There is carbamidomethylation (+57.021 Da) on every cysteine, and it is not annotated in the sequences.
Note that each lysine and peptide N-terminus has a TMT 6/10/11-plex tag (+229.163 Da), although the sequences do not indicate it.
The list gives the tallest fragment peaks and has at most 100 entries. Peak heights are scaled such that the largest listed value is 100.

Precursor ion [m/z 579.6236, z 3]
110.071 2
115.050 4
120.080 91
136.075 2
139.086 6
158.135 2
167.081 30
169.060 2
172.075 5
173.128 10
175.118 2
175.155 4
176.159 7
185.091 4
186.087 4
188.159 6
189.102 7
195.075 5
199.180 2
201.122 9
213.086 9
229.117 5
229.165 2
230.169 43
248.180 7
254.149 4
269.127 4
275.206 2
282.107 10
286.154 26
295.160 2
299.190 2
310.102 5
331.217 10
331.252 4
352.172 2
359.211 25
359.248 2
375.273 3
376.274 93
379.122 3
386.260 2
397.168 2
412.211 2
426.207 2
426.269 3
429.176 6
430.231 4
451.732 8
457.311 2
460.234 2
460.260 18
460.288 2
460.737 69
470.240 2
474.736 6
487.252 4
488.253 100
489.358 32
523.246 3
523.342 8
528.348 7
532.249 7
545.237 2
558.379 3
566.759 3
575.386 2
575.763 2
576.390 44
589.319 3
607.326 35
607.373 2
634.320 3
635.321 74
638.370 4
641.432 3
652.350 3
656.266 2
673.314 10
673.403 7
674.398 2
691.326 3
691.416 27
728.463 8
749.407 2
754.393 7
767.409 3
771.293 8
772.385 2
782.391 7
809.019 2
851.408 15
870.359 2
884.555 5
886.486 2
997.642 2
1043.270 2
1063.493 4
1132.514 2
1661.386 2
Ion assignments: y1 = 376.274 | y2 = 489.358 | y3 = 576.390 | y4 = 691.416 | b1 = 359.211 | b2 = 488.253 | b3 = 635.321 | b4 = 782.391 | y1-NH3 = 359.248 | y3-H2O = 558.379 | y4-H2O = 673.403 | b2-H2O = 470.240 | b5-H3PO4 = 851.408 | b7-H3PO4 = 1063.493 | a1 = 331.217 | a2 = 460.260 | a3 = 607.326 | a4 = 754.393 | int. SL-CO = 173.128 | int. PD-CO = 185.091 | int. SL = 201.122 | int. PD = 213.086 | imm F = 120.080 | tag ion = 230.169
Call: EEFFS(ph)PDSLK [confident]
Mods: phosphorylation on S5
Formula: C71[13C]8H120N13[15N]2O26P
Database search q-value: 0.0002
Protein match: Zinc finger and BTB domain-containing protein 5 (ZBTB5, O15062)
Species: Homo sapiens
Observed mass: 1735.849 Da

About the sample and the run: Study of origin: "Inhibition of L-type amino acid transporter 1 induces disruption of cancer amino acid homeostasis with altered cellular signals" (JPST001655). Species sampled: Homo sapiens. Recorded for this sample: material: biliary tract cancer cells; strain: KKU-213; time: 30 min; extract: Fe(III)-IMAC phosphopeptide enrichment. Digestion protease: trypsin. Analysis was carried out on Q Exactive.